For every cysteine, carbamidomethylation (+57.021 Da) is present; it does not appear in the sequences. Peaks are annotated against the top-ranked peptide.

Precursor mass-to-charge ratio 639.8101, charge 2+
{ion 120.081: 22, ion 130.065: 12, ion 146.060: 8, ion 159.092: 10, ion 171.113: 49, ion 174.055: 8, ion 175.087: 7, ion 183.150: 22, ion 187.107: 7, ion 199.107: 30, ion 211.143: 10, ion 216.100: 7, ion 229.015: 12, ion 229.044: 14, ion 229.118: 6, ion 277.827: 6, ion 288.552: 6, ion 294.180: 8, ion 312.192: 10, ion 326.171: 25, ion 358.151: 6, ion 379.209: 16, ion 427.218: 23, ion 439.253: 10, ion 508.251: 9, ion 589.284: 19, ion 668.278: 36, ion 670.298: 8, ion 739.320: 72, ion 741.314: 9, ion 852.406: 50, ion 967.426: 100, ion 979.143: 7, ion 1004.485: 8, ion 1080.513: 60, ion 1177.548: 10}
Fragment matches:
y3 +FGR 379.209
y4 +E 508.251
y5 +C 668.278
y6 +A 739.320
y7 +L 852.406
y8 +D 967.426
y9 +L 1080.513
y10 +P 1177.548
y10²⁺ 589.284
b2 +TP 199.107
b3 +L 312.192
b4 +D 427.218
b3-H2O 294.180
a2 171.113
internal PL-CO 183.150
internal PL 211.143
internal LD 229.118
internal PLD 326.171
internal PLDL 439.253
imm. F 120.081
Putative peptide: TPLDLACEFGR, 99%
PTMs: only the fixed ones
Elemental formula: C55H87N15O18S
Calculated mass: 1277.6074 Da
Bond coverage: 8 of 10
Precursor neutral mass: 1277.606 Da
Residues the ladder does not order: F9-R11

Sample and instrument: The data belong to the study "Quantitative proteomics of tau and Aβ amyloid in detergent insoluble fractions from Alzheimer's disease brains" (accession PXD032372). Source organism: Homo sapiens. Sample details: material: frontal cortex; clinical group: Alzheimer's disease. enzyme=trypsin. MS2 spectra: HCD, acquired on Orbitrap Eclipse.